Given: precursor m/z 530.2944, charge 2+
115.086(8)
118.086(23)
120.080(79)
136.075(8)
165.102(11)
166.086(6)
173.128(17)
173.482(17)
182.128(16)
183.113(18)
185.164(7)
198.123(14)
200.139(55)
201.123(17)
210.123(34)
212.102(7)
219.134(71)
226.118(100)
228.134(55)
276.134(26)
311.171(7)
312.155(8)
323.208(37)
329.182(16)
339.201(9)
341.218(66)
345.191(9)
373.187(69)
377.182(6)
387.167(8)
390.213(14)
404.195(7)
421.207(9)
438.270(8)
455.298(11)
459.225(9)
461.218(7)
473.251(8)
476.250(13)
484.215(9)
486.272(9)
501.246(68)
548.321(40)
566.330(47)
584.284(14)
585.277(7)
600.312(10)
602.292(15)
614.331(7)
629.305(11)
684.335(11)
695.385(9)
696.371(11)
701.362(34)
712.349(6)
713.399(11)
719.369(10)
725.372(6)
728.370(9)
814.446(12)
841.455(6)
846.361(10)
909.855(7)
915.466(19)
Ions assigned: 118.09 y1, 120.08 immonium F, 198.12 int(PQ-CO), 200.14 a2, 201.12 y2-H2O, 210.12 b2-H2O, 219.13 y2, 226.12 int(PQ), 228.13 b2, 276.13 int(QF), 323.21 b3-H2O, 329.18 y3-H2O, 339.20 int(IPQ), 341.22 b3, 373.19 int(PQF), 377.18 int(FQT), 404.20 int(QFQ), 438.27 b4, 476.25 y4-H2O, 486.27 int(IPQF), 501.25 int(PQFQ), 548.32 b5-H2O, 566.33 b5, 602.29 int(PQFQT), 695.39 b6-H2O, 696.37 b6-NH3, 701.36 y6-H2O, 713.40 b6, 719.37 y6, 814.45 y7-H2O, 841.46 b7
First choice: QVIPQFQTV
Match confidence: 0.99
Chemical formula: C49H78N12O14
Calculated mass: 1058.5760 Da
Mass error: -1.7 ppm
Share of listed intensity explained: 75%
Protein's organism: Homo sapiens
Order not shown by the fragments: Q1-V2

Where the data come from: Sample from Homo sapiens. Sample details: run type: fraction series; strain: SK-N-MC expressing HLA-A*02:01; material: cells; health: Ewing sarcoma; treatment: untreated; extract: HLA class I peptides (bb7.2 immunoprecipitation); fraction: 10. These are peptides measured without any protease digest. Recorded on Orbitrap Fusion.